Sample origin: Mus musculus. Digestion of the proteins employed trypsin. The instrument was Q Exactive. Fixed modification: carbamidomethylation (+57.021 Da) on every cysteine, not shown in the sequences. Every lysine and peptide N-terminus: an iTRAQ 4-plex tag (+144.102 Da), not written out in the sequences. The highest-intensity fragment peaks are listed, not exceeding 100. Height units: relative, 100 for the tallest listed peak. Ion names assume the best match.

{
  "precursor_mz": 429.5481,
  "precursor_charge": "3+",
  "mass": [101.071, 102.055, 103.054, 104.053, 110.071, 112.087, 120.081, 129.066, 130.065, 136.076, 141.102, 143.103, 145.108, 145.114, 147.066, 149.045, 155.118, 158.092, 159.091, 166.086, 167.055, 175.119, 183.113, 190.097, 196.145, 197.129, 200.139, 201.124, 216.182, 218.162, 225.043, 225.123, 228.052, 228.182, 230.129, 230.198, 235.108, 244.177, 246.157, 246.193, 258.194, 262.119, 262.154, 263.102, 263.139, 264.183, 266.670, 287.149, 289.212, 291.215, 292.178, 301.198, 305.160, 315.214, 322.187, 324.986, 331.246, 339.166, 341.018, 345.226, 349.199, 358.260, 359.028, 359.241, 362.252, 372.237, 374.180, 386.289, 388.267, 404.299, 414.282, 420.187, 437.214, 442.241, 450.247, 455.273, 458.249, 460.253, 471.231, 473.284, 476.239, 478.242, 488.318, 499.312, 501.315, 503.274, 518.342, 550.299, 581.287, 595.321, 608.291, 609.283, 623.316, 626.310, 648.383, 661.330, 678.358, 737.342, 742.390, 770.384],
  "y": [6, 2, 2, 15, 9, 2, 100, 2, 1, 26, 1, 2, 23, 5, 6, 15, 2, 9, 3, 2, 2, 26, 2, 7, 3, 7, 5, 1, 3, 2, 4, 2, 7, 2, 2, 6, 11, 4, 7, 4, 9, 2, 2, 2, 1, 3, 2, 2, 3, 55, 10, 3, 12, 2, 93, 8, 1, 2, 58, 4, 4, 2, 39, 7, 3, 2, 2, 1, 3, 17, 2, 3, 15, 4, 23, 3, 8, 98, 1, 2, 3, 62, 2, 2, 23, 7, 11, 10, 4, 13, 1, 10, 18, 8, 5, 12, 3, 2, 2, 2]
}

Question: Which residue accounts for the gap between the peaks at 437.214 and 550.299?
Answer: Spacing 113.085 -> leucine or isoleucine (L/I), residue mass 113.084.

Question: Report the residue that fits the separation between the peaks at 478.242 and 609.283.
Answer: The gap comes to 131.041. The residue that fits is methionine (M), residue mass 131.040.

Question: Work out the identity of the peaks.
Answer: 175.12 is y1, 322.19 is y2, 437.21 is y3, 550.30 is y4, 678.36 is y5, 292.18 is b1, 349.20 is b2, 478.24 is b3, 609.28 is b4, 737.34 is b5, 158.09 is y1-NH3, 305.16 is y2-NH3, 420.19 is y3-NH3, 661.33 is y5-NH3, 264.18 is a1, 450.25 is a3, 581.29 is a4, 101.07 is immonium Q, 102.06 is immonium E, 104.05 is immonium M, 112.09 is immonium R-NH3, 120.08 is immonium F, 145.11 is whole tag

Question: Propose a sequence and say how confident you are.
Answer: FGEMQLDFR (0.99)

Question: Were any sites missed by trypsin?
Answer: It has none.

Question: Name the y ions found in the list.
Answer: y1, y2, y3, y4 and y5.

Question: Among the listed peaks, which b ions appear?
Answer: b1, b2, b3, b4 and b5.